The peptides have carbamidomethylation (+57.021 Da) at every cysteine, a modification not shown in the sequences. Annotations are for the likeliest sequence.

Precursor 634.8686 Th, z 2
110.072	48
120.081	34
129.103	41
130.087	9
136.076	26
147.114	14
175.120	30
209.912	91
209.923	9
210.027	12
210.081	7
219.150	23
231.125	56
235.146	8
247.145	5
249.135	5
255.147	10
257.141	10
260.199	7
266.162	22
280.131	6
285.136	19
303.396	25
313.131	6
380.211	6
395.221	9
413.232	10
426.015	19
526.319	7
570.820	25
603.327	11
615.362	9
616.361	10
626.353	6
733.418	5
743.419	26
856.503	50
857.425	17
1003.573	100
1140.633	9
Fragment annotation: imm H (110.072), imm F (120.081), y1+ (175.120), b2-NH3+ (249.135), internal HF-CO (257.141), b2+ (266.162), internal HF (285.136), b3-H2O+ (395.221), b3+ (413.232), b4+ (526.319), y9++ (570.820), y5+ (615.362), precursor-NH3++ (626.353), y6+ (743.419), y7+ (856.503), y8+ (1003.573), y9+ (1140.633)
Peptide: KHFLQQALQR (high, 99%)
Modified residues: none; Chemical formula: C57H93N19O14; Share of listed intensity explained: 50%; Cleavages seen: 6 of 9; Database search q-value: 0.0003

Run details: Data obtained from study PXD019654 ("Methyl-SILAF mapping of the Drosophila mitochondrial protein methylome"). Species sampled: Drosophila melanogaster. The peptides come from proteins digested with trypsin. Peptide fragmentation: HCD.